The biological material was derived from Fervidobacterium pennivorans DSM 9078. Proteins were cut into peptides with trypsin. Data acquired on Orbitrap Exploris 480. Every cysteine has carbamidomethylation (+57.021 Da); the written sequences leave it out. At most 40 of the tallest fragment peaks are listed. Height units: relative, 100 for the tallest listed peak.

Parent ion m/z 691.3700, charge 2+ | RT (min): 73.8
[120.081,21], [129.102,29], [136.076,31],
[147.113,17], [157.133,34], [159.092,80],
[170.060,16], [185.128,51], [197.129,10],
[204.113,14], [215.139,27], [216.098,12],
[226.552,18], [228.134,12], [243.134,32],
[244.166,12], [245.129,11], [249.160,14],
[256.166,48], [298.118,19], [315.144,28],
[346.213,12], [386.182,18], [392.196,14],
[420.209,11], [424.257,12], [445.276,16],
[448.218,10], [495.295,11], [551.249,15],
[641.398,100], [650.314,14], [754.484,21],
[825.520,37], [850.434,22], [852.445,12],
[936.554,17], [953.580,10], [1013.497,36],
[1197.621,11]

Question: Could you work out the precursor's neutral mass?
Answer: First m/z − 1.00728, then × 2: 1380.725 Da.

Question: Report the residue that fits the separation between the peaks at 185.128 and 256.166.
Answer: Gap: 71.038 | Match: alanine (A) | Residue mass: 71.037

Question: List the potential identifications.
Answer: IAAIYTVVMGSEK 0.99

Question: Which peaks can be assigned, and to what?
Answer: 147.11 y1; 420.21 y4; 551.25 y5; 650.31 y6; 850.43 y8; 1013.50 y9; 1197.62 y11; 185.13 b2; 256.17 b3; 129.10 y1-H2O; 157.13 a2; 136.08 imm. Y
Probably mixed in: IEWQAIPVVQAK, 2+, precursor 691.39. Ions: 243.13 b2; 445.28 y4; 641.40 y6; 754.48 y7; 825.52 y8; 953.58 y9